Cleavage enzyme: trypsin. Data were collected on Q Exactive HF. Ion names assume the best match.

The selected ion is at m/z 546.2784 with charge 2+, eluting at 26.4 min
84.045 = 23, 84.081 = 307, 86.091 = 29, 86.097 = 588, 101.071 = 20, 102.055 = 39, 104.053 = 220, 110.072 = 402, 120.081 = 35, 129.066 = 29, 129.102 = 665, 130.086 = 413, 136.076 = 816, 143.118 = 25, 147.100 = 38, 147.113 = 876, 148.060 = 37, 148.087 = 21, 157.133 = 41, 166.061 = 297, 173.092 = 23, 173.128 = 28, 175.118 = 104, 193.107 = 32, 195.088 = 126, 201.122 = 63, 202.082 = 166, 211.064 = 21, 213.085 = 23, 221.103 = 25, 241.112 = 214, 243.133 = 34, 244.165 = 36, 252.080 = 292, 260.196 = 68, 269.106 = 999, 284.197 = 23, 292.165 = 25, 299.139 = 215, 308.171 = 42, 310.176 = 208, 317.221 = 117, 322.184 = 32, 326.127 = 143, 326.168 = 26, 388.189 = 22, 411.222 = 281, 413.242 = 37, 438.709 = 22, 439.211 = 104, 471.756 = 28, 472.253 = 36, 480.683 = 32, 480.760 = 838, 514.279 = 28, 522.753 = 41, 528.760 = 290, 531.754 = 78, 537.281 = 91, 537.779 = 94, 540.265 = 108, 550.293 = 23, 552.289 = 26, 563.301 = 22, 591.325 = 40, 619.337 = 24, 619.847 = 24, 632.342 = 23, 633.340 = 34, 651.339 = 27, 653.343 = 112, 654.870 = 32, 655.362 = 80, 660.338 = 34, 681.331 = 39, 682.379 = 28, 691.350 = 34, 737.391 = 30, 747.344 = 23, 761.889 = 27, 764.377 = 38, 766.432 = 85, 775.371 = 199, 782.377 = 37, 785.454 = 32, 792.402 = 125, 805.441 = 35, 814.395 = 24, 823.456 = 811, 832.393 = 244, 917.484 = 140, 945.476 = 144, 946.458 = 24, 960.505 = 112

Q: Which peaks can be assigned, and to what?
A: y1 147.113, y2 310.176, y3 411.222, y4 540.265, y5 653.343, y6 766.432, y7 823.456, y8 960.505, y8(2+) 480.760, b2 269.106, b3 326.127, b4 439.211, b5 552.289, b6 681.331, b7 782.377, y1-H2O 129.102, y1-NH3 130.086, y2-H2O 292.165, y7-H2O 805.441, y8-H2O(2+) 471.756, y8-NH3(2+) 472.253, b7-H2O 764.377, a2 241.112, precursor-H2O(2+) 537.281, int HG 195.088, int IE 243.133, int GLI 284.197, int HGL 308.171, immonium E-H2O 84.045, immonium K-NH3 84.081, immonium L/I 86.097, immonium E 102.055, immonium M 104.053, immonium H 110.072, immonium Y 136.076, precursor-H2O(2+)+i 537.779

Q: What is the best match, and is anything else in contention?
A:
- MHGLIETYK (0.90)

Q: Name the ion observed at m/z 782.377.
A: The peak at m/z 782.377 is the ion b7, which here means the first 7 residues (MHGLIET), charge 1+.

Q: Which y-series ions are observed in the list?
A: y1, y2, y3, y4, y5, y6, y7 and y8.

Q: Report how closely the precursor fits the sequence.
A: The m/z calculates to 546.2813, so the error is -5.4 ppm.